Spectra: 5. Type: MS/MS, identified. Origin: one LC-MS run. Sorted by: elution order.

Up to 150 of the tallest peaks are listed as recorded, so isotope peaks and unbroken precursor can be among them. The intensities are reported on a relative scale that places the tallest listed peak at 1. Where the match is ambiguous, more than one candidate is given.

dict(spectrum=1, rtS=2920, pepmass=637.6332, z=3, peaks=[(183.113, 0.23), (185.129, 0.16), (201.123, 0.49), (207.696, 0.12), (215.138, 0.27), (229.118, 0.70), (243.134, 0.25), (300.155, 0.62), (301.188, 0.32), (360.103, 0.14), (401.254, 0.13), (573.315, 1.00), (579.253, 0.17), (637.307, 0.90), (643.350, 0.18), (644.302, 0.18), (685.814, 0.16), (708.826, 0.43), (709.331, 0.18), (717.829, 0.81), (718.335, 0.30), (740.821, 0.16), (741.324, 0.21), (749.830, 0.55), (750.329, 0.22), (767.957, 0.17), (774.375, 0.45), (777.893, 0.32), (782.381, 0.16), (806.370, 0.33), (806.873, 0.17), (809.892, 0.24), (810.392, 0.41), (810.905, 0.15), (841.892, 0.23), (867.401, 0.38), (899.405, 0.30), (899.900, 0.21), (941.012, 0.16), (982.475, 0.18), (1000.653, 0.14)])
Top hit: LDAIEEEEM[Oxidation]KKM[Oxidation]QER - high, 90%
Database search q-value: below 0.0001
Organism: Chlorobaculum tepidum
Annotation: y4+ = 579.253 | y7+ = 982.475 | y11++ = 749.830 | y12++ = 806.370 | y13++ = 841.892 | y14++ = 899.405 | b2+ = 229.118 | b3+ = 300.155 | y5-CH4SO+ = 643.350 | y11-CH4SO++ = 717.829 | y11-H2O++ = 740.821 | y11-NH3++ = 741.324 | y12-CH4SO++ = 774.375 | y13-CH4SO++ = 809.892 | y14-CH4SO++ = 867.401 | a2+ = 201.123 | y11-CH4SO++ isotope = 718.335 | y11++ isotope = 750.329 | y12++ isotope = 806.873 | y13-CH4SO++ isotope = 810.392 | y14++ isotope = 899.900

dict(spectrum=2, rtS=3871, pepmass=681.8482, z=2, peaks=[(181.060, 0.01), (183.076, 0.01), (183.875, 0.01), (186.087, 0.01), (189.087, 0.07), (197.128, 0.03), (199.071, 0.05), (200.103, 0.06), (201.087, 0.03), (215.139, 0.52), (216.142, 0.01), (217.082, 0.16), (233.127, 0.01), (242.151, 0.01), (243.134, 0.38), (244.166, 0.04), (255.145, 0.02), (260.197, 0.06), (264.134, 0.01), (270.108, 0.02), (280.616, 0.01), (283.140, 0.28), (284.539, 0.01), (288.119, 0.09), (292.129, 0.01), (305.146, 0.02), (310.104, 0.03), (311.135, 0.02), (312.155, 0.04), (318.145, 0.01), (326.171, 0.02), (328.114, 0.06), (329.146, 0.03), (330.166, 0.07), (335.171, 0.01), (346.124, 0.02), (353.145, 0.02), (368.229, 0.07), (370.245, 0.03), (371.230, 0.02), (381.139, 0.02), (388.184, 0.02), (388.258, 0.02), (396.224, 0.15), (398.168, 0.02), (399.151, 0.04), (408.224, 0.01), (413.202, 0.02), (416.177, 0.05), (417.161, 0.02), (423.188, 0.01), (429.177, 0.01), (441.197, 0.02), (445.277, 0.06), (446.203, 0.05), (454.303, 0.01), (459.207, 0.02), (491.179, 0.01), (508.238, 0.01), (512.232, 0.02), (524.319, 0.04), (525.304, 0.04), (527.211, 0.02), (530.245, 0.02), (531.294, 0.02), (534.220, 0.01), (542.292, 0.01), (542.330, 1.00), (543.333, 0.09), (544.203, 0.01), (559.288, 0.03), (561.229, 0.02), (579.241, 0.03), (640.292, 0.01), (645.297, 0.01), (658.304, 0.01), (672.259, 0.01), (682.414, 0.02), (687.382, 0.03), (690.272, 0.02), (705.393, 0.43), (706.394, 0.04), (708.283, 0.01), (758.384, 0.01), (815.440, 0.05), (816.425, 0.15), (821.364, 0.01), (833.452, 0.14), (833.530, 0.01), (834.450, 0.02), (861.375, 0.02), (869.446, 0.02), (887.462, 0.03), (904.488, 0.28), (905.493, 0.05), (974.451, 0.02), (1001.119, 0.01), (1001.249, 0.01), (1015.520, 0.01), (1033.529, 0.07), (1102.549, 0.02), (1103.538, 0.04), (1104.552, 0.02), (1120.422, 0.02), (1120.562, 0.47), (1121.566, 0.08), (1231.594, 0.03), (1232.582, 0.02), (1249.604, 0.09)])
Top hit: IESEAQYPGQIK - very high, 99%
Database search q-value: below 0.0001
Organism: Chlorobaculum tepidum
Annotation: y2+ = 260.197 | y3+ = 388.258 | y4+ = 445.277 | y5+ = 542.330 | y6+ = 705.393 | y7+ = 833.452 | y8+ = 904.488 | y9+ = 1033.529 | y10+ = 1120.562 | y11+ = 1249.604 | b2+ = 243.134 | b3+ = 330.166 | b4+ = 459.207 | b5+ = 530.245 | b6+ = 658.304 | b7+ = 821.364 | y3-H2O+ = 370.245 | y3-NH3+ = 371.230 | y5-NH3+ = 525.304 | y7-NH3+ = 816.425 | y8-NH3+ = 887.462 | y9-H2O+ = 1015.520 | y10-H2O+ = 1102.549 | y10-NH3+ = 1103.538 | y11-H2O+ = 1231.594 | y11-NH3+ = 1232.582 | b3-H2O+ = 312.155 | b4-H2O+ = 441.197 | b5-H2O+ = 512.232 | b6-H2O+ = 640.292 | a2+ = 215.139 | int EA-H2O = 183.076 | int GQ = 186.087 | int ES-CO = 189.087 | int ES-H2O = 199.071 | int AQ = 200.103 | int EA = 201.087 | int ES = 217.082 | int QI = 242.151 | int QY-CO = 264.134 | int SEA-H2O = 270.108 | int PGQ = 283.140 | int SEA = 288.119 | int QY = 292.129 | int EAQ-H2O = 311.135 | int YPG = 318.145 | int ESE-H2O = 328.114 | int EAQ = 329.146 | int ESE = 346.124 | int PGQI = 396.224 | int SEAQ = 416.177 | int ESEA = 417.161 | int QYPG = 446.203 | a2+ isotope = 216.142 | y5+ isotope = 543.333 | y6+ isotope = 706.394 | y7+ isotope = 834.450 | y8+ isotope = 905.493 | y10+ isotope = 1121.566

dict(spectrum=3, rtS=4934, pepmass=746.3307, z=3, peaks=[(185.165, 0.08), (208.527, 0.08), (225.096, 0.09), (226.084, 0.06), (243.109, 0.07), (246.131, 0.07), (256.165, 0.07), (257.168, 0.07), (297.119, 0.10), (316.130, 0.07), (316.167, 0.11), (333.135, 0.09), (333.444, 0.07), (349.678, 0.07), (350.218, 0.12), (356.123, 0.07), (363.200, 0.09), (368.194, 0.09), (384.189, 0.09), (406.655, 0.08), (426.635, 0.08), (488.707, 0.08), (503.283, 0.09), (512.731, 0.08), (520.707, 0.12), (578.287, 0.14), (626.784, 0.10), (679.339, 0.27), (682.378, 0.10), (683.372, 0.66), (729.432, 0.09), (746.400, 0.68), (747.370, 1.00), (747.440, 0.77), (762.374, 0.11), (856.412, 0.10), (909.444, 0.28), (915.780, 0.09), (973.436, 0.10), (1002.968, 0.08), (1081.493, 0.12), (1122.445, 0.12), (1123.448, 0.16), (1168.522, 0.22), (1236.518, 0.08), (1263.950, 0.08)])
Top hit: QNAVTTTSAMSGDFM[Oxidation]TSQSTR - high, 85%; else something unlisted - very low, 15%
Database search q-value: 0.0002
Organism: Chlorobaculum tepidum
Annotation: y3+ = 363.200 | y4++ = 246.131 | y5+ = 578.287 | y6+ = 679.339 | y8+ = 973.436 | b2+ = 243.109 | y7-CH4SO+ = 762.374 | y8-CH4SO+ = 909.444 | y10-CH4SO+ = 1081.493 | y11-CH4SO+ = 1168.522 | b2-H2O+ = 225.096 | b2-NH3+ = 226.084 | b3-NH3+ = 297.119 | b9-H2O+ = 856.412

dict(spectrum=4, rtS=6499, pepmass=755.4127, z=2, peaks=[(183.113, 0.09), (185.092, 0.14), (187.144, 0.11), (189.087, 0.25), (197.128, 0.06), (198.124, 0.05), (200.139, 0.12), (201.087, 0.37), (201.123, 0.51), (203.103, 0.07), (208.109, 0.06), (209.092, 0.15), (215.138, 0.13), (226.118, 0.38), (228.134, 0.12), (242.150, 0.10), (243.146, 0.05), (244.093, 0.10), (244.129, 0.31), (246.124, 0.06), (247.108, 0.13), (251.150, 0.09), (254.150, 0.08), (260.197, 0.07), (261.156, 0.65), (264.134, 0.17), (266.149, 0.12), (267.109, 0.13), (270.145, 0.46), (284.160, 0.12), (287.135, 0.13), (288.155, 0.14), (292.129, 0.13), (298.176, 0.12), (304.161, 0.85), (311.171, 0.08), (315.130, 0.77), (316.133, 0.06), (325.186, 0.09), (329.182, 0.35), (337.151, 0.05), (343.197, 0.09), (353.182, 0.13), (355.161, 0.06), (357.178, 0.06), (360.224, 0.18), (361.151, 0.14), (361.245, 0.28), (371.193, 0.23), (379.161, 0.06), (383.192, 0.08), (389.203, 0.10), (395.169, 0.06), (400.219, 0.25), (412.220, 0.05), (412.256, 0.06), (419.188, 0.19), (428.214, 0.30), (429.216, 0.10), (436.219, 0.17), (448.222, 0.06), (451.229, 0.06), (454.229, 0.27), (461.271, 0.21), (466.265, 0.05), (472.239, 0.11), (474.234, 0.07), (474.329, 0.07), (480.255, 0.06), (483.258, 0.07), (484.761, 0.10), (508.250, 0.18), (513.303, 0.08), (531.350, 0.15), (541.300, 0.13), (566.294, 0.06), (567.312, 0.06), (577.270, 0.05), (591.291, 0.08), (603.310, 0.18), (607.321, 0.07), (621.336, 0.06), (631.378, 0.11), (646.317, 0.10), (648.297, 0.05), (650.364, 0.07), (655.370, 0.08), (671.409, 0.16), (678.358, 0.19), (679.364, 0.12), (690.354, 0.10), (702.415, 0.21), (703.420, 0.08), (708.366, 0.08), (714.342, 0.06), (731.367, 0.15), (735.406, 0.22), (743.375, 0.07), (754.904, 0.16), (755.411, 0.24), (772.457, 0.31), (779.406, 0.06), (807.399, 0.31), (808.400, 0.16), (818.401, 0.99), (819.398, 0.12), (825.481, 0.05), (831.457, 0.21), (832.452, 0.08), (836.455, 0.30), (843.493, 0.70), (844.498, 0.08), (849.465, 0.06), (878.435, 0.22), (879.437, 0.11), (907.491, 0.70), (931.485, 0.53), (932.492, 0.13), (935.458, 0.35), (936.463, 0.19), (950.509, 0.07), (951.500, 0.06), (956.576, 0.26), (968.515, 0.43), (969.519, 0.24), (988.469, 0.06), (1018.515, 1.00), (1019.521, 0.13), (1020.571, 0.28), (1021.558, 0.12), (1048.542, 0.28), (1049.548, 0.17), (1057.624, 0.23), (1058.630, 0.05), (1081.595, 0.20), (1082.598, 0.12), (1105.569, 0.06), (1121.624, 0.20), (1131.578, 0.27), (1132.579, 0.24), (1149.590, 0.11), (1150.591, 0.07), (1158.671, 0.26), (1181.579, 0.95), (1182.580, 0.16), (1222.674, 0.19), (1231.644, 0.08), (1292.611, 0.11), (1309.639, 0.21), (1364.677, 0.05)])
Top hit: TSVTTIATGM[Oxidation]GITLK - very high, 99%
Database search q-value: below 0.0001
Organism: Chlorobaculum tepidum
Annotation: y2+ = 260.197 | y3+ = 361.245 | y4+ = 474.329 | y5+ = 531.350 | y7+ = 735.406 | y8+ = 836.455 | y9+ = 907.491 | y10+ = 1020.571 | y11+ = 1121.624 | y12+ = 1222.674 | b2+ = 189.087 | b3+ = 288.155 | b4+ = 389.203 | b12+ = 1149.590 | y7-CH4SO+ = 671.409 | y8-CH4SO+ = 772.457 | y9-CH4SO+ = 843.493 | y10-CH4SO+ = 956.576 | y11-CH4SO+ = 1057.624 | y12-CH4SO+ = 1158.671 | b3-H2O+ = 270.145 | b4-H2O+ = 371.193 | b5-H2O+ = 472.239 | b12-H2O+ = 1131.578 | parent++ = 755.411 | y9-CH4SO+ isotope = 844.498 | y11-CH4SO+ isotope = 1058.630 | b12-H2O+ isotope = 1132.579 | b12+ isotope = 1150.591
Likely also present: SIQYSISQAIDER (2+, m/z 755.38): b2+ = 201.123 | y2+ = 304.161 | b3+ = 329.182 | y3+ = 419.188 | y5+ = 603.310 | y6+ = 731.367 | y7+ = 818.401 | y8+ = 931.485 | y9+ = 1018.515 | y10+ = 1181.579 | y11+ = 1309.639

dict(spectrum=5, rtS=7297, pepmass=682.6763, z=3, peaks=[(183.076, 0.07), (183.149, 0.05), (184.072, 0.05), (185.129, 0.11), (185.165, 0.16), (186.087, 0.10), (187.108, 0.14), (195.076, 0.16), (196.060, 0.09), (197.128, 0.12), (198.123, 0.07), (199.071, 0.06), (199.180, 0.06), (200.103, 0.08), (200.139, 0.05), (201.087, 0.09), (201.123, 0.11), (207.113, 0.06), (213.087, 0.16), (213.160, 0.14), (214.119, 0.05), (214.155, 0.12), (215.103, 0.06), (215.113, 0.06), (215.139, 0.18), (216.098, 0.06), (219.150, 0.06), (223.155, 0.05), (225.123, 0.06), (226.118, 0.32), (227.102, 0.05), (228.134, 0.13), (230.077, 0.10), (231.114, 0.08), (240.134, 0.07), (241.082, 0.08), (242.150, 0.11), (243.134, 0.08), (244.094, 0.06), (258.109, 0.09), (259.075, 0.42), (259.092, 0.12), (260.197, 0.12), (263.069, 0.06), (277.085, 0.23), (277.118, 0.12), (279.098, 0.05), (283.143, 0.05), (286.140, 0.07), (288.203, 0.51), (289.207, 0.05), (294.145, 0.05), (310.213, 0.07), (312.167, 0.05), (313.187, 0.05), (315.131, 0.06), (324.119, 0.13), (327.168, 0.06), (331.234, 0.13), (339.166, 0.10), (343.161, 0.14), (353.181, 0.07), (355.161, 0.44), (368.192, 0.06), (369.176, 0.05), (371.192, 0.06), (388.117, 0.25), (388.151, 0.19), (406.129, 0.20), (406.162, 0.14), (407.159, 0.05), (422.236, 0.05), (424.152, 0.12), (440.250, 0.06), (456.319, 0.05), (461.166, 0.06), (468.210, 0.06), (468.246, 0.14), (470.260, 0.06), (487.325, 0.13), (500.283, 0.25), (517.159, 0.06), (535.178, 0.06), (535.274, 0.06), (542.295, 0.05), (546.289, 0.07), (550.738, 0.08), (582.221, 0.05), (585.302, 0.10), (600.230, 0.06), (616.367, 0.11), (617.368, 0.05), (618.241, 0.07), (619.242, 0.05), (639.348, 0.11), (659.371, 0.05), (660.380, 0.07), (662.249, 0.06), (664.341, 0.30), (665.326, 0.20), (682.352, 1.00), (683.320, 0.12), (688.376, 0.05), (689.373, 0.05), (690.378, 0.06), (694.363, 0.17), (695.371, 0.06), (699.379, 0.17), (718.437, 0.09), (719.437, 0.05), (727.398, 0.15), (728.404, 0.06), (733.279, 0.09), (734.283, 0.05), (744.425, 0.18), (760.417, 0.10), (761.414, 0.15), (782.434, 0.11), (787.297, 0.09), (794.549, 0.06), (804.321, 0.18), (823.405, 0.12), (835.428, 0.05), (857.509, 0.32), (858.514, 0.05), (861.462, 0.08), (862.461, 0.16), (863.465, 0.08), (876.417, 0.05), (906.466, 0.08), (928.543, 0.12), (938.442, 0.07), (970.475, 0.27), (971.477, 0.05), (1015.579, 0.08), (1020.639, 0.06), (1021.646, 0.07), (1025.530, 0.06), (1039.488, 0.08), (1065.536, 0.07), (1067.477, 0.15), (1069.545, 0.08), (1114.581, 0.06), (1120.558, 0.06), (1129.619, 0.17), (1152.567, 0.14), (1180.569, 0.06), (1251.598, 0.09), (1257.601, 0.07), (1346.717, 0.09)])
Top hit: ANEEM[Oxidation]AAAINSALQEGVALK - very high, 99%
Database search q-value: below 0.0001
Organism: Chlorobaculum tepidum
Annotation: y2+ = 260.197 | y3+ = 331.234 | y5+ = 487.325 | y6+ = 616.367 | y7+ = 744.425 | y8+ = 857.509 | y9+ = 928.543 | y10+ = 1015.579 | y11+ = 1129.619 | b2+ = 186.087 | b3+ = 315.131 | b6+ = 662.249 | b7+ = 733.279 | b8+ = 804.321 | y7-NH3+ = 727.398 | b8-NH3+ = 787.297 | y6+ isotope = 617.368 | y7-NH3+ isotope = 728.404 | b7+ isotope = 734.283 | y8+ isotope = 858.514
Likely also present: EAYDM[Oxidation]YGMVFEGHPDLR (3+, m/z 682.63): b2+ = 201.087 | y2+ = 288.203 | y4+ = 500.283 | y6+ = 694.363 | y7+ = 823.405 | y8+ = 970.475 | y9+ = 1069.545 | y11+ = 1257.601

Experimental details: The sample derives from Chlorobaculum tepidum TLS. Label-free proteomics of the green sulfur bacterium Chlorobaculum tepidum at different metabolic states: sulfur production (10 h), start (20 h) and end (40 h) of sulfur consumption after incubation. Whole cell lysates and purified extracellular sulfur globules were analysed. Conditions of this sample: material: whole cell lysate; time: 20 hours post incubation. The digest was prepared with trypsin. The fragmentation method was HCD.